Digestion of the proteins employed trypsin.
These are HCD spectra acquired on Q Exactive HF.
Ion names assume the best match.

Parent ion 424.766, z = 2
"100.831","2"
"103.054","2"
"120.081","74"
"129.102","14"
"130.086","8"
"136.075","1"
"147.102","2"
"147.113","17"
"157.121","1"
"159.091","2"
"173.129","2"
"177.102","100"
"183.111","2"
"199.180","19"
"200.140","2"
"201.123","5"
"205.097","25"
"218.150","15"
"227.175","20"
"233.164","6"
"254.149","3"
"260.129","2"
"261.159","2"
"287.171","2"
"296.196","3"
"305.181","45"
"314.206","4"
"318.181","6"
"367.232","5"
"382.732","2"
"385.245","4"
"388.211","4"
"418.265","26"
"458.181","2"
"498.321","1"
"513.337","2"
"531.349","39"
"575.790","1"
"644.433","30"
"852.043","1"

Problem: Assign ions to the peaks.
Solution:
147.113 y(1)
218.150 y(2)
305.181 y(3)
418.265 y(4)
531.349 y(5)
644.433 y(6)
205.097 b(2)
318.181 b(3)
129.102 y(1)-H2O
130.086 y(1)-NH3
200.140 y(2)-H2O
201.123 y(2)-NH3
287.171 y(3)-H2O
513.337 y(5)-H2O
314.206 y(6)-NH3++
177.102 a(2)
199.180 int. IL-CO
227.175 int. IL
233.164 int. FI-CO
261.159 int. FI
385.245 int. LISA
120.081 F immonium

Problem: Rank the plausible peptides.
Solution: GFILISAK, near certain, 99%

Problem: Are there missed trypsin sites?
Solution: No site was missed.

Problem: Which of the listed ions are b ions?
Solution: b2 and b3.

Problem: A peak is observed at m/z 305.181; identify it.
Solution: The peak at m/z 305.181 comes from y(3), that is, the last 3 residues (SAK), charge 1+.

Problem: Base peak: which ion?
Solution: m/z 177.102 = a(2); the first 2 residues (GF), charge 1+, minus CO.